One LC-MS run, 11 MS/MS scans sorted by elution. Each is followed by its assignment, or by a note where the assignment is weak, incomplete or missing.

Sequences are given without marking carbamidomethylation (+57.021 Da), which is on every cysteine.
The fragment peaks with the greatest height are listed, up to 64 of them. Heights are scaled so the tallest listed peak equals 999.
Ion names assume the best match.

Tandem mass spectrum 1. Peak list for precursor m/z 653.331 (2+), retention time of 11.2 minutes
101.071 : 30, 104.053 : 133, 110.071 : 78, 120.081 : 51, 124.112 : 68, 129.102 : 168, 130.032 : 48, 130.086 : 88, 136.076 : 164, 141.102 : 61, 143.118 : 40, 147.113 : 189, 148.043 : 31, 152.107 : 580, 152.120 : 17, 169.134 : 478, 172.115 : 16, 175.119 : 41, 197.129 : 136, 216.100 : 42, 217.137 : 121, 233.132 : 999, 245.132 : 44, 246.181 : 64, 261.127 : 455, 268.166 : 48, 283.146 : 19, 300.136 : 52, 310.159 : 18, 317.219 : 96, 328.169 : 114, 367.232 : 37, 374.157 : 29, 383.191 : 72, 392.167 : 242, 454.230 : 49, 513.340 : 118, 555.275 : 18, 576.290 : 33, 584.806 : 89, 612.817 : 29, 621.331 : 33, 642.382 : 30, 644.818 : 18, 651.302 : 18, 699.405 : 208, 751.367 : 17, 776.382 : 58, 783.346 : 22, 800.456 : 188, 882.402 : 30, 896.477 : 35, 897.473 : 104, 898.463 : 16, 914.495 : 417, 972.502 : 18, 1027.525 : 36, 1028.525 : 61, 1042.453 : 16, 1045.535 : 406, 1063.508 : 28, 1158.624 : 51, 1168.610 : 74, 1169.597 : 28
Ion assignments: y1 (147.113) | y2 (246.181) | y3 (317.219) | y4 (513.340) | y5 (642.382) | y6 (699.405) | y7 (800.456) | y8 (914.495) | y9 (1045.535) | y10 (1158.624) | b2 (261.127) | b3 (392.167) | y1-H2O (129.102) | y1-NH3 (130.086) | y8-H2O (896.477) | y8-NH3 (897.473) | y9-H2O (1027.525) | b2-CH4SO (197.129) | b3-CH4SO (328.169) | b3-H2O (374.157) | a2 (233.132) | precursor-CH4SO++ (621.331) | precursor-NH3++ (644.818) | int NT (216.100) | int LM-CO (217.137) | int LM (245.132) | int K[+68.0262]A (268.166) | int K[+68.0262]AV (367.232) | int GEK[+68.0262] (383.191) | int GEK[+68.0262]A (454.230) | imm. M (104.053)
Peptide call: M[+15.9949]LMNTGEK[+68.0262]AVK
Estimated confidence: good
Other candidates: none found

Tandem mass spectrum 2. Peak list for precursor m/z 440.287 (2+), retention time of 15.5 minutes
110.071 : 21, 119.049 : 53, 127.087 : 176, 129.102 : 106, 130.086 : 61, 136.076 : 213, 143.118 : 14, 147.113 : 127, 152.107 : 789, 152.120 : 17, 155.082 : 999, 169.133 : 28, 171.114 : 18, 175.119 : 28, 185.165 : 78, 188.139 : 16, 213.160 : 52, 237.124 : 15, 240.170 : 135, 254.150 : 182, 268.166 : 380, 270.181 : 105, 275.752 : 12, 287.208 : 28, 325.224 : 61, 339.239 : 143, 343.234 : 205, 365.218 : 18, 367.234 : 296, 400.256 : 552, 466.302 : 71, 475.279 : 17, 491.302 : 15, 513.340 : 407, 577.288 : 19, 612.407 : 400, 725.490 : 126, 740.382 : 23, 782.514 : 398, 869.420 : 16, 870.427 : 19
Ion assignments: y1 (147.113) | y2 (343.234) | y3 (400.256) | y4 (513.340) | y5 (612.407) | y6 (725.490) | y7 (782.514) | b2 (155.082) | b3 (268.166) | b4 (367.234) | y1-H2O (129.102) | y1-NH3 (130.086) | y2-H2O (325.224) | a2 (127.087) | a3 (240.170) | a4 (339.239) | int GI-CO (143.118) | int GI (171.114) | int IV-CO (185.165) | int IV (213.160) | int GK[+68.0262] (254.150) | int GIV (270.181) | int VIGK[+68.0262] (466.302)
Peptide call: PGIVIGK[+68.0262]K
Estimated confidence: good
Other candidates: none found

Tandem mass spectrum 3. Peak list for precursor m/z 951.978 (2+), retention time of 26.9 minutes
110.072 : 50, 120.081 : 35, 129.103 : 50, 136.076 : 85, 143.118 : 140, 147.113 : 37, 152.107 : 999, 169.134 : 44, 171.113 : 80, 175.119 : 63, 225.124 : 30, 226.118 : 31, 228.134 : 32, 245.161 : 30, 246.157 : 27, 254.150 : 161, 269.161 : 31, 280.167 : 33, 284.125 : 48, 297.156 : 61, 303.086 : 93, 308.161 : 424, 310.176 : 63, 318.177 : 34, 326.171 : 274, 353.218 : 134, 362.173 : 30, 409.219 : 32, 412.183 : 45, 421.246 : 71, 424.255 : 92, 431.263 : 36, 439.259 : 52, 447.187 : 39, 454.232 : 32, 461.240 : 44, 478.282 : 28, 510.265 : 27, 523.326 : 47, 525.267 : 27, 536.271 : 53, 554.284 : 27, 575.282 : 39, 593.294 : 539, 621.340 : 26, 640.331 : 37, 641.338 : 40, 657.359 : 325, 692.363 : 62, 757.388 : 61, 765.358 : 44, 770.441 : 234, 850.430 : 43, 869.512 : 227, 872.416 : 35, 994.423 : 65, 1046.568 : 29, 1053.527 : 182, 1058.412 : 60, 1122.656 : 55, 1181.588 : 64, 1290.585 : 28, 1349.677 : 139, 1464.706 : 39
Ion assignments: y1 (147.113) | y2 (310.176) | y5 (593.294) | y6 (692.363) | y9 (1053.527) | y11 (1181.588) | y13 (1349.677) | y14 (1464.706) | b2 (326.171) | b3 (439.259) | b4 (554.284) | b8 (850.430) | y1-H2O (129.103) | y5-H2O (575.282) | b2-H2O (308.161) | b3-H2O (421.246) | b4-H2O (536.271) | int PAG (226.118) | int VPG (254.150) | int N[+0.9840]PA (284.125) | int PAGA (297.156) | int PTY (362.173) | int PGEY (447.187) | int PTYV (461.240) | imm. Y (136.076)
Peptide call: EK[+68.0262]IN[+0.9840]PAGAPTYVPGEYK
Estimated confidence: good
Other candidates: none found

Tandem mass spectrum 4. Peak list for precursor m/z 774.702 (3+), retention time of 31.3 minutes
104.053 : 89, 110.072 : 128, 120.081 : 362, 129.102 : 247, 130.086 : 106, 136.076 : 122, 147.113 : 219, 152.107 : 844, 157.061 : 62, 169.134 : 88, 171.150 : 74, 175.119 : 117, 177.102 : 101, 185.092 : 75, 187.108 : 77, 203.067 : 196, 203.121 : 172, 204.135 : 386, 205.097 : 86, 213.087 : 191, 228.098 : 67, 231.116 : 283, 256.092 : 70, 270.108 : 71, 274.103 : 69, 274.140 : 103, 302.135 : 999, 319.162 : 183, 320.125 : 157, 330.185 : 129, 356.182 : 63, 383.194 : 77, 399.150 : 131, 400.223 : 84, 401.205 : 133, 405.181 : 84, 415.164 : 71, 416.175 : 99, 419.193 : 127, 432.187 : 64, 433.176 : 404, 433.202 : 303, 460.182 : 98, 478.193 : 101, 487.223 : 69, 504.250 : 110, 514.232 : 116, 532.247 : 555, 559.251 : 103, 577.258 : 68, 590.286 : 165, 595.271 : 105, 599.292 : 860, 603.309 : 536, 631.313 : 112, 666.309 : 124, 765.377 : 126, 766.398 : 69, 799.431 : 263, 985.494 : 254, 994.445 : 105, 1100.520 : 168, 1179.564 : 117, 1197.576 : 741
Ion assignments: y1 (147.113) | y2 (204.135) | y3 (319.162) | y4 (433.202) | y6 (603.309) | y7 (799.431) | y7++ (400.223) | y9 (985.494) | y10 (1100.520) | y11 (1197.576) | y11++ (599.292) | b2 (203.067) | b3 (302.135) | y1-H2O (129.102) | y1-NH3 (130.086) | y2-NH3 (187.108) | y4-NH3 (416.175) | y11-H2O (1179.564) | y11-H2O++ (590.286) | a3 (274.140) | int GF-CO (177.102) | int PD-CO (185.092) | int GF (205.097) | int PD (213.087) | int DGT-H2O (256.092) | int PDG (270.108) | int DGT (274.103) | int GFD (320.125) | int GEK[+68.0262] (383.194) | int PDGE (399.150) | int VGFD (419.193) | int PDGEK[+68.0262] (595.271) | int PDGEK[+68.0262]A (666.309) | imm. M (104.053) | imm. F (120.081)
Peptide call: SDVM[+15.9949]VVGFDGTPDGEK[+68.0262]AVNDGK selected as M+1
Estimated confidence: tentative
Other candidates: SDVMVVGFDGTP[+15.9949]DGEK[+68.0262]AVNDGK selected as M+1, speculative

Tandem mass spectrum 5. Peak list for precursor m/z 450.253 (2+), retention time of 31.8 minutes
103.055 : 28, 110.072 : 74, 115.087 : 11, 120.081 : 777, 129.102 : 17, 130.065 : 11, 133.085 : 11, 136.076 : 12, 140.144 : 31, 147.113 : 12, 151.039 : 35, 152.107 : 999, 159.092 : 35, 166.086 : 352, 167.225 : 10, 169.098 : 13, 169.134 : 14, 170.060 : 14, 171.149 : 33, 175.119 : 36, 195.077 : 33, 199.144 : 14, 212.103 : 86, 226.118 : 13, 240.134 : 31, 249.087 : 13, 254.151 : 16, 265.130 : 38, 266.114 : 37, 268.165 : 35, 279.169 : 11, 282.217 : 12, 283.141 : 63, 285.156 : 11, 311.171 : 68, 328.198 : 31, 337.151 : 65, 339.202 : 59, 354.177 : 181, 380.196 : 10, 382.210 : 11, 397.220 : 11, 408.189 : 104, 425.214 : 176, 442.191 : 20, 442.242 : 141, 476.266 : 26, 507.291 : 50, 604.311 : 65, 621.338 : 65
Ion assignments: y1 (166.086) | y2 (279.169) | b2 (212.103) | b3 (283.141) | b4 (354.177) | b5 (425.214) | b6 (621.338) | b6++ (311.171) | b2-NH3 (195.077) | b3-H2O (265.130) | b3-NH3 (266.114) | b4-NH3 (337.151) | b5-NH3 (408.189) | b6-NH3 (604.311) | a5 (397.220) | int PA (169.098) | int PAA (240.134) | int AK[+68.0262] (268.165) | int AAK[+68.0262] (339.202) | int PAAAK[+68.0262] (507.291) | imm. F (120.081)
Peptide call: NPAAAK[+68.0262]LF
Estimated confidence: good
Other candidates: none found

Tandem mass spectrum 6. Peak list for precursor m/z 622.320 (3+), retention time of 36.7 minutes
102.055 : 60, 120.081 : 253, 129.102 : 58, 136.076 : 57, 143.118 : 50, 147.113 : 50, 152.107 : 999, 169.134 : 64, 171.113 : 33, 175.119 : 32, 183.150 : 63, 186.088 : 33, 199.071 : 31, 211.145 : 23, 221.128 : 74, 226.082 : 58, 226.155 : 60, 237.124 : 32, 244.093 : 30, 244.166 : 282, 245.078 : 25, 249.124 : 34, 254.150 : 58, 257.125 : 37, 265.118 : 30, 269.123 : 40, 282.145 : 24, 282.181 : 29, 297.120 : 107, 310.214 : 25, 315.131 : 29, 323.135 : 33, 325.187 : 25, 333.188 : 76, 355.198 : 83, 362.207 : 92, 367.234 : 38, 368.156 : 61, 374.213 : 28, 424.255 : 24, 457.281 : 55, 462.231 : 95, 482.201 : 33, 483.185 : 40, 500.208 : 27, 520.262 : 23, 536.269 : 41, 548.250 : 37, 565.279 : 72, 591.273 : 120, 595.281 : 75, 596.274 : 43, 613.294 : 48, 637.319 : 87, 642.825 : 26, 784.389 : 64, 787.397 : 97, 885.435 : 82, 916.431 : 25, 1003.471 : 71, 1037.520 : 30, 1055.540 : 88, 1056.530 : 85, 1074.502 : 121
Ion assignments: y1 (147.113) | y2 (244.166) | y4 (536.269) | y5 (637.319) | y6 (784.389) | y7 (885.435) | y9 (1055.540) | b2 (244.093) | b3 (315.131) | b5 (500.208) | b6 (613.294) | y1-H2O (129.102) | y2-H2O (226.155) | y3-H2O (355.198) | b2-H2O (226.082) | b3-H2O (297.120) | b4-H2O (368.156) | b5-H2O (482.201) | b5-NH3 (483.185) | b6-H2O (595.281) | b6-NH3 (596.274) | a1 (102.055) | int NAA (257.125) | int LTF (362.207) | int IK[+68.0262]G (367.234) | int NIK[+68.0262] (424.255) | imm. F (120.081) | imm. Y (136.076)
Peptide call: ENAANIK[+68.0262]GLTFTYEPK selected as M+1
Estimated confidence: good
Other candidates: none found

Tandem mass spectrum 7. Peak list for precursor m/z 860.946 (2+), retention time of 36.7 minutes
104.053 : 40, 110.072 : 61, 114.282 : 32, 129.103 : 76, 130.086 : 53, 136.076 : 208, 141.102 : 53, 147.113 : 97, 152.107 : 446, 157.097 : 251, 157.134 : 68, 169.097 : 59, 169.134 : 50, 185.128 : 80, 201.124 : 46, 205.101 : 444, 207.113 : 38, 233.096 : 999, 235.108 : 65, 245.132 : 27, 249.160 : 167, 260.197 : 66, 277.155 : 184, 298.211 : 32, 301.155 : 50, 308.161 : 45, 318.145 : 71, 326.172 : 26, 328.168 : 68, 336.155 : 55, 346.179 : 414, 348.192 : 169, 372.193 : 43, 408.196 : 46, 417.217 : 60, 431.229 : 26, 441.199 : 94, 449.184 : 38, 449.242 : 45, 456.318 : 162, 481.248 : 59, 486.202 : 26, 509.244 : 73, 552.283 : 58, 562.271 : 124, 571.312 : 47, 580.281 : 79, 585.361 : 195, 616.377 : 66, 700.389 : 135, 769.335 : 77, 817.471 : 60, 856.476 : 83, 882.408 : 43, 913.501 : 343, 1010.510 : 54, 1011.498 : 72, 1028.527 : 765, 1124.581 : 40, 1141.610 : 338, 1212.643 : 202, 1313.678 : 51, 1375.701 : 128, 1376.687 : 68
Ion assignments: y1 (147.113) | y2 (260.197) | y3 (456.318) | y4 (585.361) | y5 (700.389) | y7 (856.476) | y8 (913.501) | y9 (1028.527) | y10 (1141.610) | y10++ (571.312) | y11 (1212.643) | y12 (1375.701) | b2 (233.096) | b3 (346.179) | b4 (509.244) | b5 (580.281) | y1-H2O (129.103) | y1-NH3 (130.086) | y9-H2O (1010.510) | y9-NH3 (1011.498) | y10-NH3 (1124.581) | b3-H2O (328.168) | b5-H2O (562.271) | a2 (205.101) | a4 (481.248) | a5 (552.283) | int GV (157.097) | int AI-CO (157.134) | int AI (185.128) | int YA-CO (207.113) | int YA (235.108) | int ML (245.132) | int LY-CO (249.160) | int LY (277.155) | int EK[+68.0262]-H2O (308.161) | int EK[+68.0262] (326.172) | int LYA (348.192) | int MLY (408.196) | int DEK[+68.0262] (441.199) | imm. M (104.053) | imm. Y (136.076)
Peptide call: TMLYAIN[+0.9840]GGVDEK[+68.0262]LK
Estimated confidence: good
Other candidates: none found

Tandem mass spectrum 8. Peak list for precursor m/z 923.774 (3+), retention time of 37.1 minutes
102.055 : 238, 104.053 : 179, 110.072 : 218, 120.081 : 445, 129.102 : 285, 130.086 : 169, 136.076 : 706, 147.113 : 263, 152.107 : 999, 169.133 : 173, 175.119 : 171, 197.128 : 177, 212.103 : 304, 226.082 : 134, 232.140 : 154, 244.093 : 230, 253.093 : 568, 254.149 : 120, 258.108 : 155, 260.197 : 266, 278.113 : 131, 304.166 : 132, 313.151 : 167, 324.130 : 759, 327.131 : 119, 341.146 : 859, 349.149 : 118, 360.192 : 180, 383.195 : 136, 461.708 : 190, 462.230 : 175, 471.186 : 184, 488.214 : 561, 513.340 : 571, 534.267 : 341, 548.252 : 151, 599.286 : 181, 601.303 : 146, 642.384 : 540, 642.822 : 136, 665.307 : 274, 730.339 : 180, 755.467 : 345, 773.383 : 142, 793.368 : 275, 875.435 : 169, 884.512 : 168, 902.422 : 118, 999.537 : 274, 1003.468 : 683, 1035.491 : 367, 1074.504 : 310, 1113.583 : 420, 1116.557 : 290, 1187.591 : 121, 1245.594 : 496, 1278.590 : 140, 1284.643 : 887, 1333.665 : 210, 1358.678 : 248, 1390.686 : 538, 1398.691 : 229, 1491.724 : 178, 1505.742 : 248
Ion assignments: y1 (147.113) | y2 (260.197) | y4 (513.340) | y5 (642.384) | y6 (755.467) | y7 (884.512) | y8 (999.537) | y9 (1113.583) | y11 (1333.665) | y12 (1390.686) | y13 (1491.724) | b2 (253.093) | b3 (324.130) | b5 (534.267) | b6 (665.307) | b7 (793.368) | b8++ (461.708) | b9 (1035.491) | b11 (1278.590) | y1-H2O (129.102) | y1-NH3 (130.086) | int N[+0.9840]Q (244.093) | int GK[+68.0262] (254.149) | int QE (258.108) | int YN (278.113) | int EGK[+68.0262] (383.195) | int PLMQE (599.286) | imm. E (102.055) | imm. M (104.053) | imm. H (110.072) | imm. Y (136.076)
Peptide call: DHAPLMQEIN[+0.9840]QTGGYNDEIEGK[+68.0262]LK
Estimated confidence: tentative
Other candidates: DHAPLMQEINQ[+0.9840]TGGYNDEIEGK[+68.0262]LK, speculative; DHAPLMQEINQTGGYNDEIEGK[+68.0262]LK selected as M+1, speculative

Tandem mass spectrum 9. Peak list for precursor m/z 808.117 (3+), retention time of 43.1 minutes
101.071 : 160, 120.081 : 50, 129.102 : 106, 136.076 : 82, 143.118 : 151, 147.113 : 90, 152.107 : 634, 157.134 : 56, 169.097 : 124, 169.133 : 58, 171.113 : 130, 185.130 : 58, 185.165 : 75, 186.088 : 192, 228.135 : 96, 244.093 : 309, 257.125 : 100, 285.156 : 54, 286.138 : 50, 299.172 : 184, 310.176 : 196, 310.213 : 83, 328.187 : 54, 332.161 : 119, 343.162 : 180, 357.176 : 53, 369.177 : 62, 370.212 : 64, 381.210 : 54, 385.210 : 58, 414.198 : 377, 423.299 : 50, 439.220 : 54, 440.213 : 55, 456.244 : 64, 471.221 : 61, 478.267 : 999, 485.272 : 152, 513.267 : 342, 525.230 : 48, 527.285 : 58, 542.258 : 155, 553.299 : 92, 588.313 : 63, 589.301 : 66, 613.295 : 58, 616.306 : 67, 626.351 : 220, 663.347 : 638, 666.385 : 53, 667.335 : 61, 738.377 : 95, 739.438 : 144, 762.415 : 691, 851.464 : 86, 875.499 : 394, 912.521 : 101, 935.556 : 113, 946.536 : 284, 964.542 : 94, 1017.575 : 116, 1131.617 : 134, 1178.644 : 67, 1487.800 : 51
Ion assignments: y1 (147.113) | y2 (310.176) | y3 (381.210) | y4 (478.267) | y6 (663.347) | y7 (762.415) | y8 (875.499) | y9 (946.536) | y10 (1017.575) | y11 (1131.617) | b2 (171.113) | b3 (299.172) | b4 (414.198) | b5 (513.267) | b6 (626.351) | b7 (739.438) | b8 (935.556) | b11 (1178.644) | y1-H2O (129.102) | y5-NH3 (589.301) | a2 (143.118) | a5 (485.272) | int AL-CO (157.134) | int PA (169.097) | int AL (185.130) | int NA (186.088) | int VQ (228.135) | int QD (244.093) | int NAA (257.125) | int VGQ (285.156) | int LK[+68.0262] (310.213) | int DVI (328.187) | int PAY (332.161) | int VQD (343.162) | int N[+0.9840]GAL (357.176) | int K[+68.0262]N[+0.9840]G (369.177) | int ILK[+68.0262] (423.299) | int K[+68.0262]N[+0.9840]GA (440.213) | int QDVI (456.244) | imm. Q (101.071) | imm. Y (136.076)
Peptide call: AVQDVILK[+68.0262]N[+0.9840]GALNAAIVGQPAYK
Estimated confidence: good
Other candidates: none found

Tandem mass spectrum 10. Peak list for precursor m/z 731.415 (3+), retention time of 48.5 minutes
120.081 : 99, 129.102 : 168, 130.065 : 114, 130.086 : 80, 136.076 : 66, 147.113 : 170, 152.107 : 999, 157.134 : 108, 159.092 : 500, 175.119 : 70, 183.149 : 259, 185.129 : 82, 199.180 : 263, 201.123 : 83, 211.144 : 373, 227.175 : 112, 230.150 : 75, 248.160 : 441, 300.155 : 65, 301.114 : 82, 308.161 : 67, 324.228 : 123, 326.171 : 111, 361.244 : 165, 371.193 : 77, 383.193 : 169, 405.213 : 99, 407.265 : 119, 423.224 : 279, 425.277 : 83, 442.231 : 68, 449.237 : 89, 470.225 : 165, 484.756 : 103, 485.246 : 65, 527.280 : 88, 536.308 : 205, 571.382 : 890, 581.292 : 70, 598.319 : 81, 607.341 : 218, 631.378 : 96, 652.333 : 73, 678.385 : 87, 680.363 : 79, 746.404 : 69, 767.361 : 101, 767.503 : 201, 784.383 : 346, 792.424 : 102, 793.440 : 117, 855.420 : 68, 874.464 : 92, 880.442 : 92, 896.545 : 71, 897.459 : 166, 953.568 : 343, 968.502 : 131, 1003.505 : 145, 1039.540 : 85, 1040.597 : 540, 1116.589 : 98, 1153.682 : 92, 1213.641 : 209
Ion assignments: y1 (147.113) | y2 (248.160) | y3 (361.244) | y5 (571.382) | y6 (767.503) | y7 (896.545) | y8 (953.568) | y9 (1040.597) | y10 (1153.682) | b2 (227.175) | b5 (527.280) | b6 (598.319) | b8 (784.383) | b9 (897.459) | b10 (968.502) | b11 (1039.540) | y1-H2O (129.102) | y1-NH3 (130.086) | y2-H2O (230.150) | b6-NH3 (581.292) | b7-NH3 (652.333) | b8-NH3 (767.361) | b9-NH3 (880.442) | a2 (199.180) | int LA-CO (157.134) | int PL-CO (183.149) | int LA (185.129) | int IS (201.123) | int PL (211.144) | int ADL (300.155) | int DNA (301.114) | int PLI (324.228) | int Q[+0.9840]K[+68.0262] (326.171) | int AADL (371.193) | int GQ[+0.9840]K[+68.0262] (383.193) | int K[+68.0262]PL (407.265) | int Q[+0.9840]K[+68.0262]P (423.224) | int PLIT (425.277) | int SGQ[+0.9840]K[+68.0262] (470.225) | int Q[+0.9840]K[+68.0262]PL (536.308)
Peptide call: LLDNAAADLAAISGQ[+0.9840]K[+68.0262]PLITK
Estimated confidence: good
Other candidates: none found

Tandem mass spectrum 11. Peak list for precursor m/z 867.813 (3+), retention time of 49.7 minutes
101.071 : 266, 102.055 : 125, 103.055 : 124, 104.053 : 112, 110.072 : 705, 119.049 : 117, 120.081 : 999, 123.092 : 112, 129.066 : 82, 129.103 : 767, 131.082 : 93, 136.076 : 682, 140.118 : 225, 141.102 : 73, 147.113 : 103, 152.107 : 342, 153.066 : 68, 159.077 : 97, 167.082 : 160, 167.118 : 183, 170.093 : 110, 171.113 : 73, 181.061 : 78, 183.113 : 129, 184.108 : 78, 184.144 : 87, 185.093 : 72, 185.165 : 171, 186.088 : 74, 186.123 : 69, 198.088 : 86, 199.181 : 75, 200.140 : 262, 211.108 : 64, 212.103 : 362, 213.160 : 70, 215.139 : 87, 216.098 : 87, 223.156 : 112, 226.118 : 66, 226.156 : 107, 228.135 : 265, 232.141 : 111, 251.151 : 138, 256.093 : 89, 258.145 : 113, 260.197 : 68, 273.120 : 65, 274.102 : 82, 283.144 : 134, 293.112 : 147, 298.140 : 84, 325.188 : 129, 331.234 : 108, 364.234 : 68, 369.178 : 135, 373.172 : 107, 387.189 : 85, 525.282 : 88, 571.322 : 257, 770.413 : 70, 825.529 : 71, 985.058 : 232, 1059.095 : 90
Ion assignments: y1 (147.113) | y2 (260.197) | y3 (331.234) | y8 (825.529) | y20++ (985.058) | b4 (387.189) | y1-H2O (129.103) | b2-H2O (211.108) | b3-H2O (298.140) | b4-H2O (369.178) | int PGG (212.103) | int N[+0.9840]SA-H2O (256.093) | int SAV (258.145) | int N[+0.9840]SA (274.102) | int AGK[+68.0262] (325.188) | int N[+0.9840]SAV (373.172) | imm. Q (101.071) | imm. M (104.053) | imm. H (110.072) | imm. F (120.081)
Peptide call: LN[+0.9840]SAVFPGGQGGPLMHVIAGK[+68.0262]AVALK
Estimated confidence: tentative
Other candidates: none found

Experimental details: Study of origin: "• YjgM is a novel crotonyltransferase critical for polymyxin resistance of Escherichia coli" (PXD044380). Species sampled: Escherichia coli. The sample: material: whole-cell protein; genotype: wild type; extract: crotonyl-lysine peptide enrichment. Digestion of the proteins employed trypsin. Mass spectrometer: Q Exactive. Fragmentation method: HCD.